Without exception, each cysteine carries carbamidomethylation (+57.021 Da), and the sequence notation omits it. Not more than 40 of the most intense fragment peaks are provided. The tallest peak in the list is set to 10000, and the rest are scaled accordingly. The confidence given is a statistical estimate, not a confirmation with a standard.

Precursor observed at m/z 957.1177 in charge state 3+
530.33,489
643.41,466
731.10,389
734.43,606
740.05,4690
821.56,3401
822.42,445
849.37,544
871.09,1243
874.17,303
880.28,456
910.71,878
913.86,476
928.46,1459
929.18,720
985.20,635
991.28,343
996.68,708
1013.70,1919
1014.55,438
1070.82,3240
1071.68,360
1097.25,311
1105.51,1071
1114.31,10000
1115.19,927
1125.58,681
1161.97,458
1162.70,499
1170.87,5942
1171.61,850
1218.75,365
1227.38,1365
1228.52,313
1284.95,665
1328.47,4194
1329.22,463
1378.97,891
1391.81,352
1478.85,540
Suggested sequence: ITSDLLSNGIDVYPQKEFDEDAEDR 0.99
Molecular formula: C123H189N31O48 | Calculated monoisotopic mass: 2868.3301 Da | Bond coverage: 15 of 24 | Order taken from the database: I10-D11, P14-K16, E17-F18, E20-R25
Fragment ions: 530.33 -> b_5 | 643.41 -> b_6 | 731.10 -> y_12-H2O++ | 734.43 -> y_6 | 740.05 -> y_12++ | 821.56 -> y_13++ | 849.37 -> y_7 | 871.09 -> y_14++ | 928.46 -> y_15++ or b_17-H2O++ | 985.20 -> y_16++ | 1013.70 -> y_17++ | 1070.82 -> y_18++ | 1114.31 -> y_19++ | 1125.58 -> y_9 | 1170.87 -> y_20++ | 1227.38 -> y_21++ | 1284.95 -> y_22++ | 1328.47 -> y_23++ | 1378.97 -> y_24++ | 1391.81 -> b_13 | 1478.85 -> y_12

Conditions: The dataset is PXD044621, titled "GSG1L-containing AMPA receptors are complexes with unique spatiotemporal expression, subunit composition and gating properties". The sample originates from Rattus norvegicus. The study characterises AMPA receptor complexes containing the auxiliary subunit GSG1L in rat brain. GSG1L-containing complexes were affinity purified from solubilized brain membranes of wild-type rats with three anti-GSG1L antibodies, with GSG1L knockout brain as negative control, and co-purified proteins were quantified by LC-MS/MS. Sample conditions: material: brain membranes; extract: affinity purified protein complexes, in-gel tryptic digest. Proteins were proteolysed with trypsin. These spectra were measured on LTQ Orbitrap Elite. Low-resolution MS/MS; allow 0.5 m/z on fragment masses.